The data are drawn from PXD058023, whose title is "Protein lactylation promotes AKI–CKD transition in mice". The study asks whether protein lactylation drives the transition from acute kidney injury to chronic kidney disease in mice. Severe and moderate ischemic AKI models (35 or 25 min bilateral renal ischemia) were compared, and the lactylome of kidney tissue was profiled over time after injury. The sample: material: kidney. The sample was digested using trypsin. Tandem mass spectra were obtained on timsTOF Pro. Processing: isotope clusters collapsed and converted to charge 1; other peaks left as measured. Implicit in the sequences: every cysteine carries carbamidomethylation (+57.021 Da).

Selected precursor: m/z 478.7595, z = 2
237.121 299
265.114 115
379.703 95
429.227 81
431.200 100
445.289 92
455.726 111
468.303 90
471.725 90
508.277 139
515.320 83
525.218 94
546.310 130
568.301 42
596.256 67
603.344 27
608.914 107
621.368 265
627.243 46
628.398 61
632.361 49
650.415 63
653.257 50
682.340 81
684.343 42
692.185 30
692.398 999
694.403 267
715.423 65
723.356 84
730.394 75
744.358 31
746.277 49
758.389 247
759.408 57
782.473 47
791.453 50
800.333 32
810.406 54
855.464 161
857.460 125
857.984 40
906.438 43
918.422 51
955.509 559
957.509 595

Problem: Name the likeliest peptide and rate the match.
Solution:
1. TYALM[+15.9949]K[+86.0368]K (probable)

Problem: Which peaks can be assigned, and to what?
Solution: 692.398 = y5 | 237.121 = a2 | 621.368 = y4 | 855.464 = y6 | 508.277 = y3 | 265.114 = b2 | 628.398 = y5-CH4SO | 810.406 = b6